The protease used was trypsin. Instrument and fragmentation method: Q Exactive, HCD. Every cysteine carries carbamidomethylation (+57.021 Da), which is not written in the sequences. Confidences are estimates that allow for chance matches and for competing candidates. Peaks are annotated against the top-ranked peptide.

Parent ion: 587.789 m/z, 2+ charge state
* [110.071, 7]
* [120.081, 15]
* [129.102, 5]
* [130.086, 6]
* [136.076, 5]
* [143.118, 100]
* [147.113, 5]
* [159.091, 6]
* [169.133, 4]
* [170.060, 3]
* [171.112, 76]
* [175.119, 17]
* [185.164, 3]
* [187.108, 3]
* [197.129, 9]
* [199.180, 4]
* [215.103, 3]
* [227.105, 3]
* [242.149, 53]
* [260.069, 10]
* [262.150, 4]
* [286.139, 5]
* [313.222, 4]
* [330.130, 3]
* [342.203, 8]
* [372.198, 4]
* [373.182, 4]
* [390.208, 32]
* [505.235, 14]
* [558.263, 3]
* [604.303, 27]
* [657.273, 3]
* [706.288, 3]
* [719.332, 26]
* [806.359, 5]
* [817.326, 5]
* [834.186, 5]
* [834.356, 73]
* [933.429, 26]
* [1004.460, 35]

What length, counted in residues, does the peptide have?
Peptide length = 11 residues.

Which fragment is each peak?
175.12 [y1]; 262.15 [y2]; 390.21 [y3]; 505.24 [y4]; 604.30 [y5]; 719.33 [y6]; 834.36 [y7]; 933.43 [y8]; 1004.46 [y9]; 171.11 [b2]; 242.15 [b3]; 372.20 [y3-H2O]; 373.18 [y3-NH3]; 817.33 [y7-NH3]; 143.12 [a2]; 187.11 [int. VD-CO]; 215.10 [int. VD]; 286.14 [int. AVD]; 330.13 [int. VDD]

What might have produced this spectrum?
GIAVDDVDQSR (prob. 99%)

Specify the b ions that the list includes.
b2 and b3.

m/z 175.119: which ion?
m/z 175.119, ion y1, the last residue (R), charge 1+.

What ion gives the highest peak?
What appears at m/z 143.118 is a2, namely the first 2 residues (GI), charge 1+, minus CO.

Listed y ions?
y1, y2, y3, y4, y5, y6, y7, y8 and y9.